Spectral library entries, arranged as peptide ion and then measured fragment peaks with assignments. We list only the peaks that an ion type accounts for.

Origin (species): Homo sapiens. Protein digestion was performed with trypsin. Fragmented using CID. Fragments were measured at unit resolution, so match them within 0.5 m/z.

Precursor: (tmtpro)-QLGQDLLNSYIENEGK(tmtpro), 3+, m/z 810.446
451.5,20% y_1
480.5,18% b_6++
508.5,100% y_2
509.5,18% y_2 isotope
537.1,21% b_7++
628.7,45% b_9-H2O++
637.7,50% y_3 or b_9++
710.3,85% b_10-H2O++
719.0,13% b_10++
734.5,11% y_4-NH3
751.6,24% y_4
752.7,11% y_4 isotope
775.9,36% b_11++
846.7,10% b_5
863.6,25% y_5-NH3
864.6,8% y_5-NH3 isotope
880.7,35% y_5
881.7,13% y_5 isotope
959.8,13% b_6
960.8,9% b_6 isotope
993.8,19% y_6
994.8,8% y_6 isotope
1072.9,22% b_7
1073.9,10% b_7 isotope
1187.0,11% b_8
Conf.: high, 99%

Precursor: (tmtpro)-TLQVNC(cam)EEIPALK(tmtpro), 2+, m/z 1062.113
406.3,4% b_1
451.4,24% y_1
519.4,6% b_2
564.5,12% y_2
647.5,14% b_3
732.6,100% y_4
733.5,12% y_4 isotope
746.6,14% b_4
845.7,12% y_5
860.7,7% b_5
974.8,7% y_6
1020.7,4% b_6
1149.7,9% b_7
1263.8,5% y_8
1278.8,38% b_8
1279.9,6% b_8 isotope
1373.9,4% b_9-H2O
1374.8,5% b_9-NH3
1377.9,11% y_9
1391.9,87% b_9
1392.9,19% b_9 isotope
1477.0,8% y_10
1560.0,9% b_11
1673.1,13% b_12
1674.1,4% b_12 isotope
Conf.: high, 99%

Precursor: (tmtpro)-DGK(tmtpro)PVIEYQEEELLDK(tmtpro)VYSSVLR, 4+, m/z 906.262
610.2,21% b_6++
674.7,32% b_7++
884.5,43% b_10++
1013.9,51% b_12++
1068.7,100% y_22+++
1127.0,21% b_14++
1138.5,48% y_16++
Conf.: high, 99%

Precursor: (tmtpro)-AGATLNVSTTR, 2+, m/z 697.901
348.3,14% a_1
376.3,48% b_1
433.4,12% b_2
447.3,9% y_4-NH3
464.3,12% y_4
504.4,18% b_3
587.5,8% b_4-H2O
605.5,19% b_4
689.0,63% p-H2O++
718.6,17% b_5
790.7,12% y_7
832.7,25% b_6
891.7,26% y_8
931.8,45% b_7
962.8,15% y_9
1018.8,17% b_8
1019.8,100% y_10
1020.8,8% y_10 isotope
1101.9,8% b_9-H2O
1203.0,10% b_10-H2O
1220.9,9% b_10
Conf.: high, 99%

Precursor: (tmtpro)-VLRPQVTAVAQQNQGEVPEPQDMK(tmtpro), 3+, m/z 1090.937
451.4,4% y_1
462.0,7% y_5++
575.1,7% y_7++
582.5,9% y_2
697.5,4% y_3
798.9,5% b_12++
919.9,14% b_14++
922.6,25% y_5
923.6,12% y_5 isotope
948.4,5% b_15++
1013.0,53% b_16++
1062.5,100% b_17++
1148.8,57% y_7
1149.8,34% y_7 isotope
1175.6,23% b_19++
1247.8,8% y_8
1248.8,5% y_8 isotope
1269.0,6% b_9
1270.0,3% b_9 isotope
1340.0,4% b_10
1345.7,10% b_22++
1434.0,4% y_10
1468.1,3% b_11
Conf.: high, 99%